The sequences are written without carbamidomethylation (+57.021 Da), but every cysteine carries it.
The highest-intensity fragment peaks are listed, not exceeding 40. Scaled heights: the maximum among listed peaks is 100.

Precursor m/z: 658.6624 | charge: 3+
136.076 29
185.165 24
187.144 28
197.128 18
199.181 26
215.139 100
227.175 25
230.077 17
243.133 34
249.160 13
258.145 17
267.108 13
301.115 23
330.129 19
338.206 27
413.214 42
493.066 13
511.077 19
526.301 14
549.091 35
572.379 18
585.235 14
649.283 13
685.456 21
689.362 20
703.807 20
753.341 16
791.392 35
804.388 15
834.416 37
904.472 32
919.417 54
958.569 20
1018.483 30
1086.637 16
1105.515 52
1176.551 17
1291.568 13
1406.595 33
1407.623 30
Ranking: {"EIILVDDASVDDYLHEK": "99%"}
PTMs: none; Theoretical neutral mass: 1972.9630 Da; Precursor error: +1.2 ppm; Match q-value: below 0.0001; Taxon: Mus musculus; Residues the ladder does not order: E1-I2, H15-K17
Peak annotations:
136.076 Y immonium
199.181 internal-II-CO
215.139 a2
227.175 internal-II
243.133 b2
258.145 y2-H2O
267.108 internal-HE
330.129 internal-VDD
338.206 b3-H2O
413.214 y3
526.301 y4
689.362 y5
703.807 y12++
753.341 y13++
804.388 y6
919.417 y7
1018.483 y8
1105.515 y9
1176.551 y10
1291.568 y11
1406.595 y12
Likely also present: TEQCLLALLQK [z=2] - y5 572.379, y6 685.456, y8 958.569, y9 1086.637

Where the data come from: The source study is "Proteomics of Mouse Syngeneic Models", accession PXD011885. This sample is of Mus musculus origin. Experimental condition: strain: 4T1; tumor type: breast cancer; extract: membrane-enriched fraction. Protein digestion was performed with trypsin. Fragmentation: HCD; instrument: Q Exactive.